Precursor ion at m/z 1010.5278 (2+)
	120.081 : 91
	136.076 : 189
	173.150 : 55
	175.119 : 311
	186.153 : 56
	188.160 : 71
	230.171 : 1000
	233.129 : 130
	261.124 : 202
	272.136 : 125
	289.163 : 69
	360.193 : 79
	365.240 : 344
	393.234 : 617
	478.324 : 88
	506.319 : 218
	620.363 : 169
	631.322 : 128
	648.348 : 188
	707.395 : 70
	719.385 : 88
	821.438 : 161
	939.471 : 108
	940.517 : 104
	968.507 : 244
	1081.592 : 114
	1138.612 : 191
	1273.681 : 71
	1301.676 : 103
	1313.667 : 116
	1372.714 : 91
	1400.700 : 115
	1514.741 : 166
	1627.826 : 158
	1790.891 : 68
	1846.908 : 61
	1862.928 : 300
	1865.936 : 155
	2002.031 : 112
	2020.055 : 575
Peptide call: (tmt)-YLNSGGFIGYAPYVNR (almost certain)
Monoisotopic mass: 2019.0417 Da | Precursor mass error: -0.3 ppm | Intensity explained: 88% | Cleavages seen: 12 of 15 | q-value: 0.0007 | Protein match: Procollagen-lysine,2-oxoglutarate 5-dioxygenase 2 (PLOD2, O00469) | Residues: 163-178 | Taxon: Homo sapiens | Measured neutral mass: 2019.041 Da
Ion assignments:
- 120.081: imm. F
- 136.076: imm. Y
- 175.119: y1
- 230.171: cleaved tag
- 233.129: PY-CO internal
- 261.124: PY internal
- 272.136: y2-NH3
- 289.163: y2
- 360.193: PYV internal
- 365.240: a1
- 393.234: b1
- 478.324: a2
- 506.319: b2
- 620.363: b3
- 631.322: y5-NH3
- 648.348: y5
- 707.395: b4
- 719.385: y6
- 821.438: b6
- 939.471: y8
- 940.517: a7
- 968.507: b7
- 1081.592: b8
- 1138.612: b9
- 1273.681: a10
- 1301.676: b10
- 1313.667: y12
- 1372.714: b11
- 1400.700: y13
- 1514.741: y14
- 1627.826: y15
- 2020.055: precursor

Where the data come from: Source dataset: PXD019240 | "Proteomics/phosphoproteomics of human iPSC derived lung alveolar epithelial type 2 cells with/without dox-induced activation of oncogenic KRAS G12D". This sample is of Homo sapiens origin. Recorded for this sample: strain: iPSC line with NKX2-1 GFP and SFTPC tdTomato reporters; material: iPSC-derived alveolar epithelial type 2 cells; genotype: doxycycline-inducible KRAS G12D in AAVS1; extract: whole proteome; tmt mix: doxycycline vs vehicle. The proteins were cleaved with trypsin. Data were collected on Q Exactive HF-X. The peak lists were processed by MaxQuant, which moves fragments of known charge to their 1+ m/z.